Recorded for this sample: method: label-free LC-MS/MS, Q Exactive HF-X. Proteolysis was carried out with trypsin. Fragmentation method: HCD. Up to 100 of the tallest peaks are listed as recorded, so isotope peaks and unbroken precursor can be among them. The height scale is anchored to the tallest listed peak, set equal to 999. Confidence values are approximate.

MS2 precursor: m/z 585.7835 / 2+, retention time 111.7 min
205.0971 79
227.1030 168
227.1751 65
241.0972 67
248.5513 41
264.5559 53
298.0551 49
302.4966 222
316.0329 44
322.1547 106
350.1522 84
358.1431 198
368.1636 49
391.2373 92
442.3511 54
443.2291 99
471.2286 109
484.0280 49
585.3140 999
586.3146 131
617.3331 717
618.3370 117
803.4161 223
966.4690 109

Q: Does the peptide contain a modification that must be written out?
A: No reportable modification.

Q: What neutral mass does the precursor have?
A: The expression (m/z − 1.00728) × 2 evaluates to 1169.552 Da.

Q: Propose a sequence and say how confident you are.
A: GFYWPEMLK
Assignment confidence: fairly high

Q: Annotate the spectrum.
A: 391.2373 y3, 617.3331 y5, 803.4161 y6, 966.4690 y7, 205.0971 b2, 368.1636 b3, 350.1522 b3-H2O, 227.1030 PE internal, 358.1431 PEM internal, 471.2286 PEML internal, 618.3370 y5 13C